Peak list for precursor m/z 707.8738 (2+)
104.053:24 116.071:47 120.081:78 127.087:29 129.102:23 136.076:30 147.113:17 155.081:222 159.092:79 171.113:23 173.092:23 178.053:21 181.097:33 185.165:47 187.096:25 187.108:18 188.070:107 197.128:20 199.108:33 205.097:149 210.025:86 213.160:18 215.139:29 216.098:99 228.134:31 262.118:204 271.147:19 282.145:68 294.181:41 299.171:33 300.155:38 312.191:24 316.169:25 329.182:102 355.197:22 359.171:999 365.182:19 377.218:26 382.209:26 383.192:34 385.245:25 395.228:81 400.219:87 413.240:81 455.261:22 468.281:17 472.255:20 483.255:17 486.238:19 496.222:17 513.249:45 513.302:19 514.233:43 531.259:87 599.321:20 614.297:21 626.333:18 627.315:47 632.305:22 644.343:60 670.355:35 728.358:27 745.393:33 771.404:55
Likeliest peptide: TNLAMITPTIPGW
Match probability: 0.99
Theoretical neutral mass: 1413.7326 Da | Matched intensity: 77% | Cleavages seen: 10 of 12 | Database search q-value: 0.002 | Taxon: Porites lobata | Measured neutral mass: 1413.733 Da | Residues whose order the peaks leave open: T1-N2, P8-T9
Annotation: 104.053 [immonium M], 127.087 [int. PG-CO], 155.081 [int. PG], 159.092 [immonium W], 171.113 [int. TP-CO], 181.097 [int. TP-H2O], 197.128 [int. IT-H2O], 199.108 [int. TP], 205.097 [y1], 215.139 [int. IT], 216.098 [b2], 228.134 [int. NL], 262.118 [y2], 282.145 [int. TPT-H2O], 294.181 [int. ITP-H2O], 299.171 [int. NLA], 300.155 [int. TPT], 312.191 [int. ITP], 316.169 [int. LAM], 329.182 [b3], 359.171 [y3], 382.209 [b4-H2O], 383.192 [b4-NH3], 400.219 [b4], 413.240 [int. ITPT], 472.255 [y4], 513.249 [b5-H2O], 514.233 [b5-NH3], 531.259 [b5], 626.333 [b6-H2O], 627.315 [b6-NH3], 644.343 [b6], 670.355 [y6], 728.358 [b7-NH3], 745.393 [b7], 771.404 [y7]

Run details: Species of origin: Porites lobata. The sample: material: coral fragment; extract: host S9 post-mitochondrial protein fraction, tryptic digest. Proteolytic enzyme: trypsin. Spectra from Q Exactive, fragmentation method HCD.